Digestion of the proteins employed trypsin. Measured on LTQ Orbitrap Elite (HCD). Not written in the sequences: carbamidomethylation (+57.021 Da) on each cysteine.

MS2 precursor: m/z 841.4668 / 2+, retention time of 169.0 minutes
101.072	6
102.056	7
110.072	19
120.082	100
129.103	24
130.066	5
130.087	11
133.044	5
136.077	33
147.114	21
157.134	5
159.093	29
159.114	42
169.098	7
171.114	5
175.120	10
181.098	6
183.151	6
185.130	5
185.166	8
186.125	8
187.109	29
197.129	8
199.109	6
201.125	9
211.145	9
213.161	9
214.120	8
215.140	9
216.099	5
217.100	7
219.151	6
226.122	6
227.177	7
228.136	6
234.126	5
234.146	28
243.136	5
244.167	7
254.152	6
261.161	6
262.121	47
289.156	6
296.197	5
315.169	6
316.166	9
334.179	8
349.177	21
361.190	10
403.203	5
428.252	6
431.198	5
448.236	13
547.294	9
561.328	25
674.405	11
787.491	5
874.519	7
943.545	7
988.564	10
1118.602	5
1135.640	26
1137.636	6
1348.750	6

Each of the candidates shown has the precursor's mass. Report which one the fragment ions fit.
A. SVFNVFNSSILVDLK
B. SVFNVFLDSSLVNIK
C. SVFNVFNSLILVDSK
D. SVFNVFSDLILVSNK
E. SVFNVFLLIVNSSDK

C
Matched b and y ions per candidate: 9 for A, 7 for B, 14 for C, 7 for D and 8 for E.

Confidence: confident
Peak assignments:
* 147.11 = y1
* 234.15 = y2
* 349.18 = y3
* 448.24 = y4
* 561.33 = y5
* 674.41 = y6
* 787.49 = y7
* 874.52 = y8
* 988.56 = y9
* 1135.64 = y10
* 1348.75 = y12
* 187.11 = b2
* 334.18 = b3
* 547.29 = b5
* 129.10 = y1-H2O
* 130.09 = y1-NH3
* 1118.60 = y10-NH3
* 169.10 = b2-H2O
* 316.17 = b3-H2O
* 431.20 = b4-NH3
* 159.11 = a2
* 185.17 = int(LV-CO)
* 186.13 = int(NV-CO)
* 201.13 = int(SL)
* 213.16 = int(LV)
* 214.12 = int(NV)
* 227.18 = int(LI)
* 234.13 = int(FN-CO)
* 262.12 = int(FN)
* 315.17 = int(NSL)
* 361.19 = int(VFN)
* 428.25 = int(NSLI)
* 120.08 = imm. F